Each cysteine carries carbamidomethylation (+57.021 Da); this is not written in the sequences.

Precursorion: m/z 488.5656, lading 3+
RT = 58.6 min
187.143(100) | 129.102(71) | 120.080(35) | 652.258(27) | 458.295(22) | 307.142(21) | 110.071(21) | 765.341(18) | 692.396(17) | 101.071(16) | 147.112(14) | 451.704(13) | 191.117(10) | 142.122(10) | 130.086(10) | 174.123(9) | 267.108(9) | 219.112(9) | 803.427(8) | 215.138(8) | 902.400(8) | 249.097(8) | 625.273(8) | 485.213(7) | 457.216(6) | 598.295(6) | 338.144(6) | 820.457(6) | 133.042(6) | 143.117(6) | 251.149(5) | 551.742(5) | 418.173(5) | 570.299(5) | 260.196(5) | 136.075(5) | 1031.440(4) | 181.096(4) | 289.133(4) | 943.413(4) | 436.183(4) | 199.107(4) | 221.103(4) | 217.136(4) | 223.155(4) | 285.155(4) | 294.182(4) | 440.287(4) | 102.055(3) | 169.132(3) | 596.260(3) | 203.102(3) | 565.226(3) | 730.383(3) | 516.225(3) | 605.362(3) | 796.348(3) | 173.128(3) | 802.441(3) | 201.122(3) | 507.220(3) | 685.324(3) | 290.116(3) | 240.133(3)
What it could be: {"TIFAEHLSEECK": 0.99}
Modified residues: only the fixed ones; Formula: C63H98N16O22S; Monoisotopic mass: 1462.6762 Da; Precursor mass error: -0.9 ppm; Intensity explained: 72%; Cleavages seen: 10 of 11; Residues the ladder does not order: T1-I2
Peak labels:
187.143(100) [a2] | 129.102(71) [y1-H2O] | 120.080(35) [imm(F)] | 652.258(27) [y5] | 458.295(22) [?] | 307.142(21) [y2] | 110.071(21) [imm(H)] | 765.341(18) [y6] | 692.396(17) [?] | 101.071(16) [?] | 147.112(14) [y1] | 451.704(13) [y7++] | 191.117(10) [internal-FA-CO] | 142.122(10) [?] | 130.086(10) [y1-NH3] | 174.123(9) [?] | 267.108(9) [internal-EH] | 219.112(9) [internal-FA] | 803.427(8) [?] | 215.138(8) [b2] | 902.400(8) [y7] | 249.097(8) [internal-EH-H2O] | 625.273(8) [y10++] | 485.213(7) [internal-FAEH] | 457.216(6) [?] | 598.295(6) [?] | 338.144(6) [internal-AEH] | 820.457(6) [?] | 133.042(6) [imm(C(cam))] | 143.117(6) [?] | 251.149(5) [internal-HL] | 551.742(5) [y9++] | 418.173(5) [y3-H2O] | 570.299(5) [?] | 260.196(5) [?] | 136.075(5) [?] | 1031.440(4) [y8] | 181.096(4) [?] | 289.133(4) [y2-H2O] | 943.413(4) [?] | 436.183(4) [y3] | 199.107(4) [?] | 221.103(4) [?] | 217.136(4) [?] | 223.155(4) [internal-HL-CO] | 285.155(4) [?] | 294.182(4) [?] | 440.287(4) [?] | 102.055(3) [imm(E)] | 169.132(3) [?] | 596.260(3) [?] | 203.102(3) [?] | 565.226(3) [y4] | 730.383(3) [?] | 516.225(3) [y8++] | 605.362(3) [?] | 796.348(3) [?] | 173.128(3) [internal-LS-CO] | 802.441(3) [?] | 201.122(3) [internal-LS] | 507.220(3) [y8-H2O++] | 685.324(3) [?] | 290.116(3) [y2-NH3] | 240.133(3) [?]

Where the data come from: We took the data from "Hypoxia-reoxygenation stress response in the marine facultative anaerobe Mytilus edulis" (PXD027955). The sample comes from Mytilus edulis. Conditions of this sample: material: digestive gland mitochondria; extract: phosphoprotein enrichment; treatment: normoxic control. Proteolytic enzyme: trypsin. Run on Q Exactive.